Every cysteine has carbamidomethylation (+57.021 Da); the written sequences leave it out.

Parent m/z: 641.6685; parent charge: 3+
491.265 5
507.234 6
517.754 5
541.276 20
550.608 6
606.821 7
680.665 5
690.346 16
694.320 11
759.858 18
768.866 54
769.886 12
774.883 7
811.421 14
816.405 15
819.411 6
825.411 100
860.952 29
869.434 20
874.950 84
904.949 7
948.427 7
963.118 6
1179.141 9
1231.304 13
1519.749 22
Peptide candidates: unassigned
Observed mass: 1921.984 Da

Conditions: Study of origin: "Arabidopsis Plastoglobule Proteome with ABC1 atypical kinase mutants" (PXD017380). In terms of species, the sample is from Arabidopsis thaliana. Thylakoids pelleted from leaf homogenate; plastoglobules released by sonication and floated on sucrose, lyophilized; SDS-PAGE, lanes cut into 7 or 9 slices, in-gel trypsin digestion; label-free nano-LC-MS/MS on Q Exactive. Recorded for this sample: strain: Col-0; time: 2.5 weeks growth; medium: soil, 16 hour photoperiod. Proteins were cut into peptides with trypsin. The data come from Q Exactive.